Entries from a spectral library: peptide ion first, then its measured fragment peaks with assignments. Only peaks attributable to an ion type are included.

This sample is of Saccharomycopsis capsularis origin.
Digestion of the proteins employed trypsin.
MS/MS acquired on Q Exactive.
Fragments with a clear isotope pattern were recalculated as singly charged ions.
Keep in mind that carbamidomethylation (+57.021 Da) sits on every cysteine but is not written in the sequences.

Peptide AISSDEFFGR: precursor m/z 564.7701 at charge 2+
120.080 11 F immonium
147.076 5 int. SS-28
157.133 100 a2
173.128 3 int. IS-28
175.070 3 int. SS
175.118 5 y1
185.127 21 b2
201.122 6 int. IS
232.140 4 y2
245.075 3 int. DE
319.160 6 y5-18(2+)
379.207 4 y3
526.273 14 y4
655.316 20 y5
770.336 11 y6
857.362 9 y7
944.402 78 y8
Estimated confidence: very high, 99%

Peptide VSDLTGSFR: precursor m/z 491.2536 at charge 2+
120.081 18 F immonium
158.093 9 y1-17
159.112 53 a2
169.097 12 b2-18
175.118 24 y1
187.107 36 b2
201.122 19 int. DL-28
203.066 6 int. SD
207.113 4 int. SF-28
229.118 6 int. DL
235.107 4 int. SF
284.123 32 b3-18
302.134 38 b3
305.161 7 y2-17
316.147 4 int. SDL
322.187 4 y2
389.199 8 y7-18(2+)
392.192 4 y3-17
449.214 5 y4-17
466.239 58 y4
567.286 100 y5
680.370 58 y6
777.381 4 y7-18
795.393 70 y7
864.412 9 y8-18
882.425 88 y8
Estimated confidence: very high, 99%